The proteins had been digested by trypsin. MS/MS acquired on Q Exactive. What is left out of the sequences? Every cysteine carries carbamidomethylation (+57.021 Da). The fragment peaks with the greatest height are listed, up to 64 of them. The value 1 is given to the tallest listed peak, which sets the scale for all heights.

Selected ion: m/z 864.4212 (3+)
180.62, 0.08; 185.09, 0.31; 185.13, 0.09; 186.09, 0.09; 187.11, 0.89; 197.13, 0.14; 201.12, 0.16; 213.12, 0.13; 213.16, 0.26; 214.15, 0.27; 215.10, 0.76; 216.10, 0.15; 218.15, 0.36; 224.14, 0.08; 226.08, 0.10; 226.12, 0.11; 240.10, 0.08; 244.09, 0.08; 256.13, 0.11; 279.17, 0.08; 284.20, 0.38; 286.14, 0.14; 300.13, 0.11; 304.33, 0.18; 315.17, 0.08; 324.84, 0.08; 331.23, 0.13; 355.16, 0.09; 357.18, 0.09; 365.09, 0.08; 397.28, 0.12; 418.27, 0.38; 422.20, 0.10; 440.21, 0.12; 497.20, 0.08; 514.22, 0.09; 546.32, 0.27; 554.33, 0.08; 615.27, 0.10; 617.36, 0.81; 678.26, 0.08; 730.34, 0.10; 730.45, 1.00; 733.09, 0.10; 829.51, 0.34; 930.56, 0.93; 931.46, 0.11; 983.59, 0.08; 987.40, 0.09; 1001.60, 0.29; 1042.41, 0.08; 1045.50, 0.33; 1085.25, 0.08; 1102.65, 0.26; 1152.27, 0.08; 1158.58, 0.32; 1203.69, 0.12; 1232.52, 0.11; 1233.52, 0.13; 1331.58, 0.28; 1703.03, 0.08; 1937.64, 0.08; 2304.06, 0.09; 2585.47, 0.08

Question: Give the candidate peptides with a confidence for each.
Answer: DVANNTNEEAGDGTTTATVLAQSIAK, high, 99%

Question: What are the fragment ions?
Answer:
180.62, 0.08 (unassigned); 185.09, 0.31 (unassigned); 185.13, 0.09 (int(LA)); 186.09, 0.09 (int(AN)); 187.11, 0.89 (a2+); 197.13, 0.14 (unassigned); 201.12, 0.16 (y2-NH3+); 213.12, 0.13 (unassigned); 213.16, 0.26 (int(VL)); 214.15, 0.27 (unassigned); 215.10, 0.76 (b2+); 216.10, 0.15 (int(NT)); 218.15, 0.36 (y2+); 224.14, 0.08 (unassigned); 226.08, 0.10 (int(NE-H2O)); 226.12, 0.11 (unassigned); 240.10, 0.08 (unassigned); 244.09, 0.08 (int(NE)); 256.13, 0.11 (unassigned); 279.17, 0.08 (unassigned); 284.20, 0.38 (int(VLA)); 286.14, 0.14 (b3+); 300.13, 0.11 (int(ANN)); 304.33, 0.18 (unassigned); 315.17, 0.08 (unassigned); 324.84, 0.08 (unassigned); 331.23, 0.13 (y3+); 355.16, 0.09 (unassigned); 357.18, 0.09 (unassigned); 365.09, 0.08 (unassigned); 397.28, 0.12 (unassigned); 418.27, 0.38 (y4+); 422.20, 0.10 (unassigned); 440.21, 0.12 (unassigned); 497.20, 0.08 (b5-NH3+); 514.22, 0.09 (b5+); 546.32, 0.27 (y5+); 554.33, 0.08 (unassigned); 615.27, 0.10 (b6+); 617.36, 0.81 (y6+); 678.26, 0.08 (unassigned); 730.34, 0.10 (unassigned); 730.45, 1.00 (y7+); 733.09, 0.10 (unassigned); 829.51, 0.34 (y8+); 930.56, 0.93 (y9+); 931.46, 0.11 (unassigned); 983.59, 0.08 (y10-H2O+); 987.40, 0.09 (b9+); 1001.60, 0.29 (y10+); 1042.41, 0.08 (unassigned); 1045.50, 0.33 (unassigned); 1085.25, 0.08 (unassigned); 1102.65, 0.26 (y11+); 1152.27, 0.08 (unassigned); 1158.58, 0.32 (unassigned); 1203.69, 0.12 (y12+); 1232.52, 0.11 (unassigned); 1233.52, 0.13 (unassigned); 1331.58, 0.28 (unassigned); 1703.03, 0.08 (unassigned); 1937.64, 0.08 (unassigned); 2304.06, 0.09 (unassigned); 2585.47, 0.08 (unassigned)

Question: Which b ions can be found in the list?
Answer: b2, b3, b5, b6 and b9.

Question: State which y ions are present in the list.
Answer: y2, y3, y4, y5, y6, y7, y8, y9, y10, y11 and y12.